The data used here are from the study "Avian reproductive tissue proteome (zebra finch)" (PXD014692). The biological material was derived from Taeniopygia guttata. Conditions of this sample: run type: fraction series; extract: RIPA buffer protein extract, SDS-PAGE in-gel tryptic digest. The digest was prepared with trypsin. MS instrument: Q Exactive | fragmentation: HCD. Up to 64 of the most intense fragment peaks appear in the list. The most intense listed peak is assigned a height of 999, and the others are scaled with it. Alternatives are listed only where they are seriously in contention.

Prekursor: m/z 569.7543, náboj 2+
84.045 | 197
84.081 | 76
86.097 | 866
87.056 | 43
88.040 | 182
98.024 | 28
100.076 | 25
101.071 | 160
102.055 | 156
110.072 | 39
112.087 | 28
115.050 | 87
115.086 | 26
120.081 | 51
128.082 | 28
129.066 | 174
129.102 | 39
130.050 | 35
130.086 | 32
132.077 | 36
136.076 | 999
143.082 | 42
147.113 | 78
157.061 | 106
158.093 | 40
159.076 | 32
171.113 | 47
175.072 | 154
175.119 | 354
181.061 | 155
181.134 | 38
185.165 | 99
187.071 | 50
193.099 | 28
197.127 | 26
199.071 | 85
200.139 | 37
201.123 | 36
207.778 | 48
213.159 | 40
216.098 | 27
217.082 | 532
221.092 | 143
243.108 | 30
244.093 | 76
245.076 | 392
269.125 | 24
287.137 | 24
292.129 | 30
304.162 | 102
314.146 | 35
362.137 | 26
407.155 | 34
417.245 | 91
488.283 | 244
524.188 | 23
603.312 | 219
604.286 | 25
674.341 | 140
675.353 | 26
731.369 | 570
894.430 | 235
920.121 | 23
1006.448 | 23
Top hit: DEYGADALER (99%)
Chemical formula: C47H71N13O20 | Theoretical neutral mass: 1137.4938 Da | Intensity explained: 78% | Bonds covered: 8 of 9 | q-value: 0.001 | Peptide ends: one end was not made by the enzyme | Residues the ladder does not order: D1-E2
Marked peaks: 84.045 imm(E-H2O) | 86.097 imm(L/I) | 88.040 a1+ | 101.071 internal GA-CO | 102.055 imm(E) | 112.087 imm(R-NH3) | 129.066 internal GA | 136.076 imm(Y) | 158.093 y1-NH3+ | 159.076 internal AD-CO | 175.119 y1+ | 187.071 internal AD | 193.099 internal YG-CO | 217.082 a2+ | 221.092 internal YG | 244.093 internal GAD | 245.076 b2+ | 287.137 y2-NH3+ | 292.129 internal YGA | 304.162 y2+ | 407.155 internal YGAD | 417.245 y3+ | 488.283 y4+ | 603.312 y5+ | 674.341 y6+ | 731.369 y7+ | 894.430 y8+ | 1006.448 y9-NH3+